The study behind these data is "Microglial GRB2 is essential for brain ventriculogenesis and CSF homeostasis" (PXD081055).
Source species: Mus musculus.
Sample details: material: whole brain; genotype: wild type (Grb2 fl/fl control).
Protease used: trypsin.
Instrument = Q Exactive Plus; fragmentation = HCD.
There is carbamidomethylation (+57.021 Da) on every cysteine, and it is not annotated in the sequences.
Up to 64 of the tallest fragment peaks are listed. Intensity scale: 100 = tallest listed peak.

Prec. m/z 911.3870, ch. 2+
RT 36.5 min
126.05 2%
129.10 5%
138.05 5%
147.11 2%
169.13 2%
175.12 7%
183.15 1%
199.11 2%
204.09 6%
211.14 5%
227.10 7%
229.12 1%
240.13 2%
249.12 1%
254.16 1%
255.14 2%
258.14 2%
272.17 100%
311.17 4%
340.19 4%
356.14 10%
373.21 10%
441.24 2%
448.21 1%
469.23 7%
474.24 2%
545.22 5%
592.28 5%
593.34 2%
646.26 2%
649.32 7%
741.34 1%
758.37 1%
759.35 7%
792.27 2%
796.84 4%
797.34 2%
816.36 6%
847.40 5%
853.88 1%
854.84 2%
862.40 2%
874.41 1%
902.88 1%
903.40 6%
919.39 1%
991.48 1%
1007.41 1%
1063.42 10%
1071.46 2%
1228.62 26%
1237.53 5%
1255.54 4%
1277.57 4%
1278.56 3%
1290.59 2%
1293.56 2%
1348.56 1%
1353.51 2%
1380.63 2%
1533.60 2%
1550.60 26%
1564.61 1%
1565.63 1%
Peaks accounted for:
175.12	y1 +R
272.17	y2 +P
474.24	y4 +SD
816.36	y8
903.40	y9 +S
1277.57	y12 +TIC
1564.61	y15 +DGD
258.14	b2 +KE
545.22	b5 +DGD
646.26	b6 +T
759.35	b7 +I
919.39	b8 +C
1063.42	b10 +SG
1348.56	b13 +PGM
1550.60	b15 +SD
254.16	y2-H2O
255.14	y2-NH3
240.13	b2-H2O
356.14	b3-NH3
741.34	b7-H2O
1533.60	b15-NH3
902.88	prec-NH3++
Call: KEDGDTICSGPGMSDPR
Confidence: very high, 99%
Theoretical neutral mass: 1820.7669 Da | Precursor mass error: -4.1 ppm | Matched intensity: 57% | Bond coverage: 10 of 16 | Protein match: CLIP-associating protein 2 (Clasp2, Q8BRT1) | Species: Mus musculus | Neutral mass: 1820.759 Da | Residues whose order the peaks leave open: K1-E2, D3-D5, P11-M13, S14-D15